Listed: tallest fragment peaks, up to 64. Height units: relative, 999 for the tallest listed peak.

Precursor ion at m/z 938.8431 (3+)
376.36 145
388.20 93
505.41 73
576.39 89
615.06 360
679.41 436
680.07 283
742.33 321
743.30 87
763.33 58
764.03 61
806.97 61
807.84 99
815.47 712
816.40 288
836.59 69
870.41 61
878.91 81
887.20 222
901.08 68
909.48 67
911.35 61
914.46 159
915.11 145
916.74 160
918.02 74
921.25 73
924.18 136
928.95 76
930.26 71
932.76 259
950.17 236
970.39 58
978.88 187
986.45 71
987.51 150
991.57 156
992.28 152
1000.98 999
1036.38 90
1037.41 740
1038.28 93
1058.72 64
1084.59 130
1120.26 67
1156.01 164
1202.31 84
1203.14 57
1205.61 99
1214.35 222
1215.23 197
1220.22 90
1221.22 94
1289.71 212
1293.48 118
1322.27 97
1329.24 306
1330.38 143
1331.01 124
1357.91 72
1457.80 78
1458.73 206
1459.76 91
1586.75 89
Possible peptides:
- [TMT6plex]-SAPAADK[TMT6plex]EEPASGSAATPAAAEK[TMT6plex]: high
Modifications: a TMT 6/10/11-plex tag on the N-terminus, a TMT 6/10/11-plex tag on K7 and a TMT 6/10/11-plex tag on K23
Elemental formula: C112[13C]12H203N28[15N]3O42
Theoretical neutral mass: 2813.5016 Da
Mass error: +2.1 ppm
Taxon: Mus musculus
Observed mass: 2813.507 Da
Cleavage: one end was not made by the enzyme
Residues whose order the peaks leave open: S1-A2, P3-D6, K7-E8, P10-A11, G13-S14, P18-A19
Fragment ions:
376.36 y1
388.20 b2
505.41 y2
576.39 y3
615.06 b8(2+)
679.41 b9(2+)
742.33 b6
743.30 b6+i
763.33 b11(2+)
806.97 b12(2+)
815.47 y6
816.40 y6+i
878.91 b14(2+)
914.46 b15(2+)
916.74 y7
950.17 b16(2+)
987.51 y8
991.57 b17-H2O(2+)
1000.98 b17(2+)
1037.41 y17(2+)
1058.72 y9
1084.59 b19(2+)
1120.26 b20(2+)
1156.01 b21(2+)
1214.35 y21(2+)
1220.22 b22(2+)
1289.71 y12
1357.91 b9
1457.80 y14
1586.75 y15

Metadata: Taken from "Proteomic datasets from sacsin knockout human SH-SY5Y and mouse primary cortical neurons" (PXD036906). Organism: Mus musculus. Digestion protease: trypsin. Acquired with CID fragmentation. The fragment scans are low resolution (about ±0.5 m/z).